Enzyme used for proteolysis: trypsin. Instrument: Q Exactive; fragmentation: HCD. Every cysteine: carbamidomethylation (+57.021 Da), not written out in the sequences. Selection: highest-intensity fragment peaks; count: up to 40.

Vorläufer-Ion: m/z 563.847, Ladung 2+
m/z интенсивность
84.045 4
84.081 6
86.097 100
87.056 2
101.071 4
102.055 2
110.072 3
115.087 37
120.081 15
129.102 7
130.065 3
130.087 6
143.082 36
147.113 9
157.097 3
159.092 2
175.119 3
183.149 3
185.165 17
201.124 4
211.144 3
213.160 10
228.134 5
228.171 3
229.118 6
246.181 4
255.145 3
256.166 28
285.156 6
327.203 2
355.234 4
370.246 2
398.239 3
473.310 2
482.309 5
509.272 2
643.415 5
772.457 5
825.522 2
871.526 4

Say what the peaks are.
ion	m/z
y1 +K	147.113
y2 +V	246.181
y4 +NL	473.310
y6 +GI	643.415
y7 +E	772.457
y8 +V	871.526
b1 +[Carbamyl]-V	143.082
b2 +I	256.166
b3 +V	355.234
y1-H2O	129.102
y1-NH3	130.087
a1	115.087
a2	228.171
IV-CO internal	185.165
VE-CO internal	201.124
IV internal	213.160
IN internal	228.134
VE internal	229.118
GIN internal	285.156
NLV internal	327.203
GINL internal	398.239
Imm-E-H2O	84.045
Imm-K-NH3	84.081
Imm-L/I	86.097
Imm-N	87.056
Imm-E	102.055

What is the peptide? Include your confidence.
[Carbamyl]-VIVEGINLVK (confidence 90%)